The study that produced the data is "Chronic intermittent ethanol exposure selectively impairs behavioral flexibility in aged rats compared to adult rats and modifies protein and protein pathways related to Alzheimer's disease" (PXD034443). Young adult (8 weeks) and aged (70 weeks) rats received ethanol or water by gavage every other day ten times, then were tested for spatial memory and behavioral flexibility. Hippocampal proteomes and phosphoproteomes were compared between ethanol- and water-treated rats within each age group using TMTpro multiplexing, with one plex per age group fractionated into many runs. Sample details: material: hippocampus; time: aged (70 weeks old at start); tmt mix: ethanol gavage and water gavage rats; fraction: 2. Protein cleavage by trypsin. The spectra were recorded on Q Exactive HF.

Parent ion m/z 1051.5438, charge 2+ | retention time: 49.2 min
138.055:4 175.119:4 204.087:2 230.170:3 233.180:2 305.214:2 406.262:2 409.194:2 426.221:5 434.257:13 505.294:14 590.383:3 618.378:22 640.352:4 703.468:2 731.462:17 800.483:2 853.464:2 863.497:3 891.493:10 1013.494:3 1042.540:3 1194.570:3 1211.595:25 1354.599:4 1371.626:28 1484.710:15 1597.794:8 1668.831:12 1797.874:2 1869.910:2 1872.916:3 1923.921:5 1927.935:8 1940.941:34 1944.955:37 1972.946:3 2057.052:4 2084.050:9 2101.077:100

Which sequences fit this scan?
[+304.2071]-EALIC[+57.0215]PTC[+57.0215]NVTIHNR (prob. 99%)

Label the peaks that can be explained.
175.119 (y1); 305.214 (cleaved tag); 406.262 (a1); 409.194 (y3-NH3); 426.221 (y3); 434.257 (b1); 505.294 (b2); 590.383 (a3); 618.378 (b3); 640.352 (y5); 703.468 (a4); 731.462 (b4); 853.464 (y7); 863.497 (a5); 891.493 (b5); 1013.494 (y8); 1042.540 (p-H2O²⁺); 1194.570 (y10-NH3); 1211.595 (y10); 1354.599 (y11-NH3); 1371.626 (y11); 1484.710 (y12); 1597.794 (y13); 1668.831 (y14)

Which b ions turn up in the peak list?
b1, b2, b3, b4 and b5.

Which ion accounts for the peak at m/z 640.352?
That's y5 at m/z 640.352, in other words the last 5 residues (TIHNR), charge 1+.

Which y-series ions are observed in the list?
y1, y3, y5, y7, y8, y10, y11, y12, y13 and y14.